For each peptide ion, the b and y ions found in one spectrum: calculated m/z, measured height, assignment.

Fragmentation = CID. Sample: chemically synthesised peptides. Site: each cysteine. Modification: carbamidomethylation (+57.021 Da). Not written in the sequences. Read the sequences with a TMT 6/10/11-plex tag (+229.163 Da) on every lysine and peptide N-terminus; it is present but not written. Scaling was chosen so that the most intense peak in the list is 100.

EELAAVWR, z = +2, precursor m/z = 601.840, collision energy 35
[175.1190,8] y1+
[301.6741,4] y5++
[358.2161,2] y6++
[359.2128,22] b1+
[361.1983,7] y2+
[460.2667,15] y3+
[488.2554,59] b2+
[531.3038,11] y4+
[672.3766,30] b4+
[715.4250,41] y6+
[743.4137,76] b5+
[842.4821,100] b6+
[844.4676,30] y7+
[1028.5614,19] b7+

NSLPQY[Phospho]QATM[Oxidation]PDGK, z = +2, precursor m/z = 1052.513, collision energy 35
[344.2131,10] b1+
[376.2757,4] y1+
[431.2452,32] b2+
[433.2972,100] y2+
[544.3292,78] b3+
[548.3242,2] y3+
[641.3820,2] b4+
[645.3769,80] y4+
[668.2963,1] y9++
[769.4406,9] b5+
[780.8520,4] y11++
[792.4123,11] y5+
[837.3940,1] y12++
[880.9100,1] y13++
[893.4600,11] y6+
[964.4971,12] y7+
[1012.4702,81] b6+
[1092.5557,5] y8+
[1140.5288,14] b7+
[1211.5659,14] b8+
[1312.6136,6] b9+
[1335.5853,4] y9+
[1459.6490,28] b10+
[1463.6439,6] y10+
[1560.6967,69] y11+
[1671.7288,44] b12+
[1673.7808,8] y12+
[1728.7501,2] b13+
[1760.8127,4] y13+

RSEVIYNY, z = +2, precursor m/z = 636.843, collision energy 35
[296.1241,6] y2+
[351.2108,5] b4++
[386.2713,2] b1+
[407.7528,10] b5++
[459.1874,4] y3+
[473.3033,4] b2+
[489.2845,29] b6++
[546.3060,100] b7++
[572.2715,5] y4+
[602.3459,5] b3+
[701.4144,8] b4+
[814.4984,22] b5+
[977.5618,17] b6+
[1091.6046,4] b7+